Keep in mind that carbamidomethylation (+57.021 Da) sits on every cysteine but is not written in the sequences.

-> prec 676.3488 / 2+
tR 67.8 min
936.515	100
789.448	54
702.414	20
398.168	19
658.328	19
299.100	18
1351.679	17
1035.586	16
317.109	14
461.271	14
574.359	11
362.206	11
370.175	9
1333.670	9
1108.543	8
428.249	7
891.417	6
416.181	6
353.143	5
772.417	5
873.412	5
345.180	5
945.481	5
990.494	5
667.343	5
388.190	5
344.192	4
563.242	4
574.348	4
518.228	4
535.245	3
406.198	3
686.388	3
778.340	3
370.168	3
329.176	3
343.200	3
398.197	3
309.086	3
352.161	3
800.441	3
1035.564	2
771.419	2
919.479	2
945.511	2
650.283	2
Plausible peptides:
* DGGSVFSQLVQSK 0.99
PTMs: none
Elemental formula: C58H94N16O21
Calculated monoisotopic mass: 1350.6779 Da
Mass error: +3.8 ppm
Explained intensity: 78%
Cleavages seen: 7 of 12
Protein match: Capsid and scaffold protein (A0A6M4B771)
Location: 332-344
Stretches of unproven order: D1-S4, Q11-K13
Fragment assignments: 299.100 b4-H2O, 317.109 b4, 343.200 y6-NH3²⁺, 344.192 y3-H2O, 345.180 y3-NH3, 362.206 y3, 398.168 b5-H2O, 416.181 b5, 428.249 internal SQLV, 461.271 y4, 563.242 b6, 574.359 y5, 650.283 b7, 667.343 precursor-H2O²⁺, 702.414 y6, 772.417 y7-NH3, 778.340 b8, 789.448 y7, 873.412 b9-H2O, 891.417 b9, 919.479 y8-NH3, 936.515 y8, 990.494 b10, 1035.586 y9, 1351.679 precursor

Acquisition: Cleaved with trypsin. Spectra were acquired on timsTOF HT.